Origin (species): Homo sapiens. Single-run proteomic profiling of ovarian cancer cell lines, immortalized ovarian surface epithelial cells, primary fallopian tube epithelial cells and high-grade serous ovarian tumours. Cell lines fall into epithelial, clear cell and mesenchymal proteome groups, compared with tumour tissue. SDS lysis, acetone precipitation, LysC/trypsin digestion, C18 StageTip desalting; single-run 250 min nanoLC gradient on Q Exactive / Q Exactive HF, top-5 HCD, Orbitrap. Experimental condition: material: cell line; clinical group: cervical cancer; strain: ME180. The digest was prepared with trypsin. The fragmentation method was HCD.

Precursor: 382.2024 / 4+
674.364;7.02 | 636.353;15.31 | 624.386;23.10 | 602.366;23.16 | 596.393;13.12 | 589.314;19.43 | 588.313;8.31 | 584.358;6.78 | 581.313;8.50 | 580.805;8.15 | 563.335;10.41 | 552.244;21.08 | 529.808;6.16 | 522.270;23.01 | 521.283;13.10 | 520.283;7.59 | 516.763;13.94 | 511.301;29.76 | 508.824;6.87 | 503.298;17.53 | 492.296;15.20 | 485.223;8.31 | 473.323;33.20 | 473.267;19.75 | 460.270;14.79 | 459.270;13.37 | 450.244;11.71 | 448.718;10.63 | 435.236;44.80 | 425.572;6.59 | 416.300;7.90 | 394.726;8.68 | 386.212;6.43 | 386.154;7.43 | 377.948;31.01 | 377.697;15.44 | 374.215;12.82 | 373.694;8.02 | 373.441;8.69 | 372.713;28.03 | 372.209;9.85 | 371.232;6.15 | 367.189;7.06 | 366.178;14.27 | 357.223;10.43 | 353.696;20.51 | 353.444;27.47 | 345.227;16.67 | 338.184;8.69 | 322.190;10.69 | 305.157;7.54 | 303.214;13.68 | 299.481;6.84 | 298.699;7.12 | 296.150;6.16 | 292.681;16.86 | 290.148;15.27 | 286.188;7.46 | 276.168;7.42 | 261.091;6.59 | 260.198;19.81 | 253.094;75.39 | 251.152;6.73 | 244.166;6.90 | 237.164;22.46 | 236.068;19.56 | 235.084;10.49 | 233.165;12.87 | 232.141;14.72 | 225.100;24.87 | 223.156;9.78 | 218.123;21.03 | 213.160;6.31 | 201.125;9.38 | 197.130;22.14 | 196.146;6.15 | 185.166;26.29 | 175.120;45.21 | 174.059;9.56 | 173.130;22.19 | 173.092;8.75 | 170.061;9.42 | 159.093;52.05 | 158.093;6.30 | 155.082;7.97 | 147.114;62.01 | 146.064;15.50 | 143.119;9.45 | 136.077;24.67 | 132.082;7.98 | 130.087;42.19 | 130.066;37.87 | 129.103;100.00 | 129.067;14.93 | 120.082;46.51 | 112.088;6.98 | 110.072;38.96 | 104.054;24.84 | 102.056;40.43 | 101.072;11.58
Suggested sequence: DHIKDEWEGLRK
Est. probability: 99%
Calculated mass: 1524.7685 Da
Precursor error: +7.9 ppm
From protein: RNA helicase aquarius (AQR, O60306)
Position in protein: 547-558
Taxon: Homo sapiens
Stretches of unproven order: none
Assigned peaks: {"129.103": "y1-18", "253.094": "b2", "147.114": "y1", "159.093": "Imm-W", "130.087": "y1-17", "102.056": "Imm-E", "110.072": "Imm-H", "473.323": "y4", "377.948": "precursor-17^4", "353.444": "y11^4", "225.100": "a2", "602.366": "y5", "237.164": "y4^2", "353.696": "y11^4+i", "292.681": "y5-18^2", "377.697": "precursor-18^4", "366.178": "b3", "516.763": "y8^2", "303.214": "y2", "450.244": "y7-18^2", "235.084": "b2-18", "338.184": "a3", "394.726": "y6^2", "580.805": "y9^2", "416.300": "y3", "305.157": "b5^2", "286.188": "y2-17", "112.088": "Imm-R-17", "584.358": "y5-18", "386.212": "y6-17^2", "296.150": "b5-18^2"}